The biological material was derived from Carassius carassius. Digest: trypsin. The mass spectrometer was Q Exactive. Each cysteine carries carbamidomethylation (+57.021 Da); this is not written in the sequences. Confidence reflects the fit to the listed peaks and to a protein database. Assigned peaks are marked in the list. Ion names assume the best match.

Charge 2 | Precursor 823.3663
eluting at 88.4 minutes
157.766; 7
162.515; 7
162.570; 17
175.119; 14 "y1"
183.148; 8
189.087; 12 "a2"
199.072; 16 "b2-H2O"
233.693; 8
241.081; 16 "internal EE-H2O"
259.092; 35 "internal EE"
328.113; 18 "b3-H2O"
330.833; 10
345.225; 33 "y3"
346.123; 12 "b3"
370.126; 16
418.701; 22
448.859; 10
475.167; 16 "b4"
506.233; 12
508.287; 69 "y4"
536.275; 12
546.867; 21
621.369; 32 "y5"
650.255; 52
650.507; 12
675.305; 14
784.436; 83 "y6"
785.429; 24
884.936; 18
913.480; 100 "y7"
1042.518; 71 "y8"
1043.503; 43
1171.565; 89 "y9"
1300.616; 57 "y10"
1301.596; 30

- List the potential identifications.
  * DTEEEEEYIYAVR (99%)

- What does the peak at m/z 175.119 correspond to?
  The peak at m/z 175.119 belongs to y1, i.e. the last residue (R), charge 1+.

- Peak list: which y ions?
  y1, y3, y4, y5, y6, y7, y8, y9 and y10.

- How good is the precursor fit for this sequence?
  Error +1.5 ppm vs. calculated m/z 823.3650.

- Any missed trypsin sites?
  Zero missed sites.